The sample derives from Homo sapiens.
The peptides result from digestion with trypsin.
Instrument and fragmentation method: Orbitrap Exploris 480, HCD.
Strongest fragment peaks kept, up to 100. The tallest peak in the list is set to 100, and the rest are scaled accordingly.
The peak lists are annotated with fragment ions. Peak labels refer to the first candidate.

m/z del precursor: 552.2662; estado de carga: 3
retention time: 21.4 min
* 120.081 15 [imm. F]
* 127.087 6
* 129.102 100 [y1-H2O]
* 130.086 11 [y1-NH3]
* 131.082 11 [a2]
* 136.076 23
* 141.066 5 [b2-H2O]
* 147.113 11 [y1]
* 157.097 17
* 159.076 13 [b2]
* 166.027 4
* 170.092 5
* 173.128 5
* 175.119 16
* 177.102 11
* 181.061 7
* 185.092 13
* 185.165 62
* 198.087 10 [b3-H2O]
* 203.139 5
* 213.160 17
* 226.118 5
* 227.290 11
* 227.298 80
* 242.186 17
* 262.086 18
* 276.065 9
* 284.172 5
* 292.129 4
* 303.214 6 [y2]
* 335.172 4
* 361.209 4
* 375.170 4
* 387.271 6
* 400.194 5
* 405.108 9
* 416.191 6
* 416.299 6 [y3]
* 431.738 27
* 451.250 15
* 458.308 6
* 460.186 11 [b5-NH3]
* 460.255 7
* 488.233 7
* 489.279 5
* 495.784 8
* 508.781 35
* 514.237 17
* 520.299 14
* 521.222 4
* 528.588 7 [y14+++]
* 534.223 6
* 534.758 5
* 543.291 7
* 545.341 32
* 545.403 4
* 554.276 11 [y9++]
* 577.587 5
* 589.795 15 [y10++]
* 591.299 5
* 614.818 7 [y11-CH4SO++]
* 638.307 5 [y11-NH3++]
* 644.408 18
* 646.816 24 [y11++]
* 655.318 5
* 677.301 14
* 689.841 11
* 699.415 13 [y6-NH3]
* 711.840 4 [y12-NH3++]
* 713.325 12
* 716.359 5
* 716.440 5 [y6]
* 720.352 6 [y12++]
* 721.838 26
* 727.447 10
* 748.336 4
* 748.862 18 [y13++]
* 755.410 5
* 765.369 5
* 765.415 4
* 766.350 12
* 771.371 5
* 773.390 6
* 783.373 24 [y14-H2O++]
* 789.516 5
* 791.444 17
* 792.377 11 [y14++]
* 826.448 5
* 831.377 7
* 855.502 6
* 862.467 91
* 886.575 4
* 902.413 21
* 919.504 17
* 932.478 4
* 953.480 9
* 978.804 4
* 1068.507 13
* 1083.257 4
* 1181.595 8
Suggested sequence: ASGFNAM[Oxidation]EDAQTLRK (confidence 99%)
Modifications: oxidation on M7 | Formula: C68H111N21O25S | Precursor error: -0.8 ppm | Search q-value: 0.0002 | Termini: one end was not made by the enzyme